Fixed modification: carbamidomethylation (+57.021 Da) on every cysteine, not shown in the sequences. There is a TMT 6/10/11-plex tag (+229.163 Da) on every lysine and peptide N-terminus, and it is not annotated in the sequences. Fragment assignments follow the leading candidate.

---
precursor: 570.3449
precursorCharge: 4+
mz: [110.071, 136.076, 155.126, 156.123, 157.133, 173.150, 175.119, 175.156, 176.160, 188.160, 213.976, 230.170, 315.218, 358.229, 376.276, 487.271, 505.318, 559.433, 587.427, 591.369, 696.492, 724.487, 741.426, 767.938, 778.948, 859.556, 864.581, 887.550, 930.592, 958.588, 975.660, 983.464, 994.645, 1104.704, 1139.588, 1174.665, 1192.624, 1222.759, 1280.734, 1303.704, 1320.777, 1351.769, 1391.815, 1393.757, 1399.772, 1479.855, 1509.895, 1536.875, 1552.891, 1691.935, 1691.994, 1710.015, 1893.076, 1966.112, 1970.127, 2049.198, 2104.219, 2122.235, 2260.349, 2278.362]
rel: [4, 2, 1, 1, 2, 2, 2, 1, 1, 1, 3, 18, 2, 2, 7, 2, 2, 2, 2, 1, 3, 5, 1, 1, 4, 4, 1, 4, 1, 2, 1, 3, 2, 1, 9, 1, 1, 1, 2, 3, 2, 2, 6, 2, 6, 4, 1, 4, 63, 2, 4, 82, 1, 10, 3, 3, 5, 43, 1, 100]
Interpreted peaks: y1 376.276, y2 505.318, y4 975.660, y5 1104.704, y7 1320.777, y8 1391.815, y10 1691.935, b1 587.427, b2 724.487, b3 887.550, b4 958.588, b6 1174.665, b7 1303.704, y9-H2O 1536.875, b8-NH3 1399.772, a1 559.433, a2 696.492, a3 859.556, a4 930.592, p 2278.362, H immonium 110.071, Y immonium 136.076, whole tag 230.170
Likeliest peptide: KHYASEEIKEK
Match confidence: probable
Modifications: only the fixed ones | Error: +0.0 ppm | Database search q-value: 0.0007 | Protein match: Spectrin beta chain, non-erythrocytic 1 (SPTBN1, Q01082) | Protein positions: 1981-1991 | Protein's organism: Homo sapiens

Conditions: Source organism: Homo sapiens. Sample conditions: material: esophageal biopsy; multiplexed: Barrett's esophagus, paired adjacent normal and non-Barrett's control biopsies. Proteins were digested with trypsin. Spectra were acquired on Q Exactive HF-X. The software merged each recognised isotope cluster into one peak at charge 1.